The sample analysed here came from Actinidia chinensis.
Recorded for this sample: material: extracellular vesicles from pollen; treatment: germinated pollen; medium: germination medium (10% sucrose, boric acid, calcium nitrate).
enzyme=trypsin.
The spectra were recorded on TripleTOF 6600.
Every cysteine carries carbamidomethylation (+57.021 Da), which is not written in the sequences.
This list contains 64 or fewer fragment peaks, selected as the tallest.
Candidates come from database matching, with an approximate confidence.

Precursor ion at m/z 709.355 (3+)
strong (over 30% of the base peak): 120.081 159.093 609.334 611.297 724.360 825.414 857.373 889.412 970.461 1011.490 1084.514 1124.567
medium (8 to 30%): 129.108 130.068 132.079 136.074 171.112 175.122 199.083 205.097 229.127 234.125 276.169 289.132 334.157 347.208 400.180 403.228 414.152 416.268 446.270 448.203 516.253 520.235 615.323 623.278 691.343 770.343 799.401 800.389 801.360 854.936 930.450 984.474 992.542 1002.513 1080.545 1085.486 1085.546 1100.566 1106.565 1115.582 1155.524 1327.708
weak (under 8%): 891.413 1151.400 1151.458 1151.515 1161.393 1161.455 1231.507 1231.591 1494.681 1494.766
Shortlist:
#1 VSFNDAPSAILWTDYVATR: firm
Molecular formula: C97H144N24O30; Explained intensity: 47%; Bond coverage: 10 of 18; From protein: mitogen-activated protein kinase (CEY00_Acc21816, A0A2R6P341); Position in protein: 377-395; Taxon: Actinidia chinensis; Order taken from the database: V1-A9
Peak identities: 175.122 [y1], 276.169 [y2], 347.208 [y3], 446.270 [y4], 609.334 [y5], 724.360 [y6], 825.414 [y7], 1011.490 [y8], 1124.567 [y9], 889.412 [b9], 1115.582 [b11], 1106.565 [y9-H2O], 984.474 [b10-H2O], 171.112 [internal VA], 120.081 [immonium F], 136.074 [immonium Y], 159.093 [immonium W]
Probable second peptide in the scan: WFNISFDEFGR (2+), giving 334.157 [b2], 448.203 [b3], 623.278 [y5], 970.461 [y8], 1084.514 [y9]